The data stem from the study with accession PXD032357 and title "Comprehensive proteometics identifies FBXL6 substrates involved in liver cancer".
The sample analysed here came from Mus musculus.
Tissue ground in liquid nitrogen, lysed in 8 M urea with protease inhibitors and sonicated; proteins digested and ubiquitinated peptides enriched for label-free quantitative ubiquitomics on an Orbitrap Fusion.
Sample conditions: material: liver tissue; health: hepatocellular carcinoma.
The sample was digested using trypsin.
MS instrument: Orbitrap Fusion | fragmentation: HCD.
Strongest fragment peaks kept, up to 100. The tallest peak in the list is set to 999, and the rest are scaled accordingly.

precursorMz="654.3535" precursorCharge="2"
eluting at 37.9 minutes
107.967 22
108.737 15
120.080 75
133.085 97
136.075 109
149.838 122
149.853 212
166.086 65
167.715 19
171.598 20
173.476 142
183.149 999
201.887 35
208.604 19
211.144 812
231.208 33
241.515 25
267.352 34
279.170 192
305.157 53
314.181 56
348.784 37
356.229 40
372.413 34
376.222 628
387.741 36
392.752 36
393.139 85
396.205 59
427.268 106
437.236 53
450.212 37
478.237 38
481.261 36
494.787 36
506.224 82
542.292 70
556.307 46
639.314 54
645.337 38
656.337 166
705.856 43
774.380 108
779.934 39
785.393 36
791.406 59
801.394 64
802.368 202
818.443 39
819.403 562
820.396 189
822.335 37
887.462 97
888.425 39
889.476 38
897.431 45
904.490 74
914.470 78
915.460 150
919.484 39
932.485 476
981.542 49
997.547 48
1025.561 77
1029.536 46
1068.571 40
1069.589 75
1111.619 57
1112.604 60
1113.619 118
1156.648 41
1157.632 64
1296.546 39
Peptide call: AK[+114.0429]IDNYIPIF - firm, 99%
Formula: C62H94N14O17 | Calculated monoisotopic mass: 1306.6921 Da | Precursor error: +0.2 ppm | Matched intensity: 42% | Bonds covered: 8 of 9 | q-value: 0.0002 | Source protein: V-type proton ATPase subunit d 1 (Atp6v0d1, P51863) | Species: Mus musculus
Peak assignments: 120.080 = Imm-F | 136.075 = Imm-Y | 166.086 = y1 | 279.170 = y2 | 314.181 = b2 | 376.222 = y3 | 393.139 = DNY internal | 427.268 = b3 | 506.224 = IDNY internal | 542.292 = b4 | 639.314 = b5-NH3 | 656.337 = b5 | 791.406 = a6 | 801.394 = b6-H2O | 802.368 = b6-NH3 | 819.403 = b6 | 904.490 = a7 | 914.470 = b7-H2O | 915.460 = b7-NH3 | 932.485 = b7 | 1029.536 = b8